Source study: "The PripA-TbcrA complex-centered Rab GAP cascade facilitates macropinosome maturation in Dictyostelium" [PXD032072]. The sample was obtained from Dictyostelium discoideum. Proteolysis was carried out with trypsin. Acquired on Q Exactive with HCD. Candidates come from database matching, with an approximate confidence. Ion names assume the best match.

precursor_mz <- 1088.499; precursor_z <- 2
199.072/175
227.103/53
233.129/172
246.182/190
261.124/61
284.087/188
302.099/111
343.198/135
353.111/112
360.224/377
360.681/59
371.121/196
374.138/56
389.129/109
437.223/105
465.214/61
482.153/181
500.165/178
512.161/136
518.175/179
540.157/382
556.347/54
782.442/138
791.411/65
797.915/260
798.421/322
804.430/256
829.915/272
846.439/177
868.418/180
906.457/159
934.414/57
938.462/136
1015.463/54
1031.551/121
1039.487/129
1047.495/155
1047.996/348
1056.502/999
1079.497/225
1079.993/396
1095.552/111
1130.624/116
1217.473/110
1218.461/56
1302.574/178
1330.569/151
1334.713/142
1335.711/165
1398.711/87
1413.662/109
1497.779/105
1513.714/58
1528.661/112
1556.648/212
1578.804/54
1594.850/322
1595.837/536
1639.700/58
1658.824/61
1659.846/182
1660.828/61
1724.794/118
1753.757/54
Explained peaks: none
Leading candidate: no peptide assigned